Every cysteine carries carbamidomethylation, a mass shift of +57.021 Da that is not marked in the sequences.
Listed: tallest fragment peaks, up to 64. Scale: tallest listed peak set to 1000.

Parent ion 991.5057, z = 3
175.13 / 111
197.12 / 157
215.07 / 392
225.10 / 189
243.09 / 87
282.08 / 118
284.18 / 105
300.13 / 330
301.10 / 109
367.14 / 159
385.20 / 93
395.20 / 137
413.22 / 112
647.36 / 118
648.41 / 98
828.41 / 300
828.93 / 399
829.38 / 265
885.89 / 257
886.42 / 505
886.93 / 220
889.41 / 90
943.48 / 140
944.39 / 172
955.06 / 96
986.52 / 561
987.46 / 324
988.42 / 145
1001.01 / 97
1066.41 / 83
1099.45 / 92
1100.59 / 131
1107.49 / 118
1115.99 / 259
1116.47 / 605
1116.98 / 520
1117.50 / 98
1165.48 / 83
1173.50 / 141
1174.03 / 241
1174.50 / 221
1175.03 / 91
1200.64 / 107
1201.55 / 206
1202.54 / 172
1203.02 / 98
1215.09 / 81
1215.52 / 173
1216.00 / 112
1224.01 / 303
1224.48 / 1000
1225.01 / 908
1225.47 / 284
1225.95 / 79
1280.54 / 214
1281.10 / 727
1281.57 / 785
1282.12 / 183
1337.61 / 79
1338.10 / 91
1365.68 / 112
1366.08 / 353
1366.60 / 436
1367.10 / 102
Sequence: EIGLITDTEDDDRWLTLPNQPYIVR, very high
Formula: C132H206N34O44
Calculated mass: 2971.4927 Da
Explained intensity: 47%
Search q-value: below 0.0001
Protein's organism: Trichodesmium erythraeum
Order taken from the database: E1-I2, T8-E9, R13-L15, T16-L17, N19-Q20, P21-V24
Ions assigned: 175.13 -> y1 | 215.07 -> a2 | 225.10 -> b2-H2O | 243.09 -> b2 | 282.08 -> b3-H2O | 300.13 -> b3 | 385.20 -> a4 | 395.20 -> b4-H2O | 413.22 -> b4 | 647.36 -> y5 | 828.93 -> y13 2+ | 886.42 -> y14 2+ | 889.41 -> y7 | 943.48 -> y15 2+ | 986.52 -> y8 | 987.46 -> y8 isotope | 1001.01 -> y16 2+ | 1099.45 -> y9 or b19 2+ | 1116.47 -> y18 2+ | 1174.03 -> y19 2+ | 1200.64 -> y10 | 1215.09 -> y20-H2O 2+ | 1224.48 -> y20 2+ | 1281.10 -> y21 2+ | 1337.61 -> y22 2+ | 1366.08 -> y23 2+

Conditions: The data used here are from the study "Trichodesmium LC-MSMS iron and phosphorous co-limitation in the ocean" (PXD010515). Sampled organism(s): Trichodesmium erythraeum IMS101. Protein cleavage by trypsin. Instrument: Orbitrap Fusion. Fragment m/z values are accurate only to about 0.5.